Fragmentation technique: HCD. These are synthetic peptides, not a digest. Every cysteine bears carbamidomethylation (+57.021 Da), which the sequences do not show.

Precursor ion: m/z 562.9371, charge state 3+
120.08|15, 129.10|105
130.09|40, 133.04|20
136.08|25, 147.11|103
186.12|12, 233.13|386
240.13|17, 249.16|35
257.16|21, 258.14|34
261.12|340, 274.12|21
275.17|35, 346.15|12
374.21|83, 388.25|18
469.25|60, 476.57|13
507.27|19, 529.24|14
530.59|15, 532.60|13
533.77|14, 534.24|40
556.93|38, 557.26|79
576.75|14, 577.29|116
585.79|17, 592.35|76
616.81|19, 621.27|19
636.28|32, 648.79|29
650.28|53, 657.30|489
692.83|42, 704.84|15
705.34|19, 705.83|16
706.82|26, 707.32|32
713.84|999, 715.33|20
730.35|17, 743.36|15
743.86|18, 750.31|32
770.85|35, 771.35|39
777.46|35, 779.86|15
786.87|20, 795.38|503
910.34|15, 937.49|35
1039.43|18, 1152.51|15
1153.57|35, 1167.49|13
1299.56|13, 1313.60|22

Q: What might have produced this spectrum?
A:
1) PYICSECGKGFIQK - high

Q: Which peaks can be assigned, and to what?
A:
120.08,immonium F
129.10,y1-18
130.09,y1-17
133.04,immonium C(cam)
136.08,immonium Y
147.11,y1
186.12,int(GK)
233.13,a2
257.16,y2-18
258.14,y2-17
261.12,b2
274.12,int(IC)
275.17,y2
346.15,int(CGK)
374.21,b3
388.25,y3
469.25,y8^2
530.59,y13^3
533.77,y9^2
534.24,b4
556.93,prec-18^3
557.26,prec-17^3
576.75,b10^2
577.29,y10^2
592.35,y5
621.27,b5
648.79,y11-17^2
650.28,b11^2
657.30,y11^2
704.84,y12-18^2
705.34,y12-17^2
706.82,b12^2
707.32,b12^2+i
713.84,y12^2
750.31,b6
770.85,b13^2
771.35,b13^2+i
777.46,y7
795.38,y13^2
910.34,b7
937.49,y8
1153.57,y10
1299.56,b11
1313.60,y11